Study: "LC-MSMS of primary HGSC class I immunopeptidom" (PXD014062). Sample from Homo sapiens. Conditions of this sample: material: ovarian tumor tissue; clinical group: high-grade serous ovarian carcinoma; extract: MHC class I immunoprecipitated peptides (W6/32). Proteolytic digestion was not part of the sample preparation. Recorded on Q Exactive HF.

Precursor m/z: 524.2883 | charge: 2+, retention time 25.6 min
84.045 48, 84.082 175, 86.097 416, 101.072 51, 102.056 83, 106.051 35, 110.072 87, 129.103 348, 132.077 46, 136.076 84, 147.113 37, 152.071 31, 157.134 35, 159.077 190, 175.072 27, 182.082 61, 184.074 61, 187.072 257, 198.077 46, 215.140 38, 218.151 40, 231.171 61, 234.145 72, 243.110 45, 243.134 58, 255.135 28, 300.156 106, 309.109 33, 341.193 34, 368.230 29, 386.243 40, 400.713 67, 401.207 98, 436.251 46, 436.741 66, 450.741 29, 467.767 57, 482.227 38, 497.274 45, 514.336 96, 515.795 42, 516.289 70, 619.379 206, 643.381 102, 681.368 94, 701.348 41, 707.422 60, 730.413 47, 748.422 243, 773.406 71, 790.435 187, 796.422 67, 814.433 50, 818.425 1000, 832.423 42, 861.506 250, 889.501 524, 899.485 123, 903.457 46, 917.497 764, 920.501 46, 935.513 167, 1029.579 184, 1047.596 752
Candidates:
1. DALEGKSIKS, firm, 99%
Modifications: none; Formula: C44H78N12O17; Precursor mass error: +1.2 ppm; Intensity explained: 28%; Bonds covered: 6 of 9; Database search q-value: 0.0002; Protein: Carnitine O-palmitoyltransferase 2, mitochondrial (CPT2, P23786); Species: Homo sapiens; Precursor neutral mass: 1046.562 Da; Stretches of unproven order: D1-A2, G5-S7
Fragment assignments: 84.05: imm E-H2O, 84.08: imm K-NH3, 86.10: imm L/I, 102.06: imm E, 106.05: y1, 159.08: a2, 187.07: b2, 234.15: y2, 300.16: b3, 386.24: internal GKSI, 619.38: y6, 701.35: b7, 730.41: y7-H2O, 748.42: y7, 796.42: b8-H2O, 814.43: b8, 861.51: y8
Probably co-isolated: KPRSPDHVL, charge 2, m/z 524.80; its peaks: 231.17: y2, 368.23: y3, 681.37: b6, 818.43: b7, 917.50: b8, 920.50: y8